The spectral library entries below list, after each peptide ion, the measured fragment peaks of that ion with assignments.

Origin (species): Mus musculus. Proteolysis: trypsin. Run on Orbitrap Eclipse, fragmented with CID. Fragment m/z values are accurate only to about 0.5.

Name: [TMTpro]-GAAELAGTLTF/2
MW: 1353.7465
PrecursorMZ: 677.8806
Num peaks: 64
267.08 4 y(2)
373.54 1
380.42 4 y(3)
409.34 2
416.82 2
451.40 4
479.44 15
488.43 15
504.48 2
512.64 1
519.31 1
521.78 3
523.05 1
535.93 76
536.83 1
538.49 4 y(5)
544.94 33
566.61 2
567.69 2
573.28 3
575.78 1
581.46 3
586.45 6
593.21 2
595.36 100
596.20 14
598.64 2
604.79 5
609.42 5 y(6)
611.53 2
612.45 2
620.34 3
623.35 2
630.86 2
633.44 4 b(4)
641.28 2
647.30 3
649.57 3
655.23 2
659.93 14
660.74 2
661.42 2
662.25 3
663.47 4
665.91 2
668.94 51 parent-H2O++
669.85 4
722.42 3 y(7)
733.75 2
746.43 5 b(5)
753.01 2
817.54 9 b(6)
852.30 2
874.70 3 b(7)
895.56 3
896.67 1
936.21 2
939.07 3
957.52 4 b(8)-H2O
975.57 9 b(8)
990.53 3
1088.76 14 b(9)
1199.80 2
1200.68 2
Posterior probability: 0.99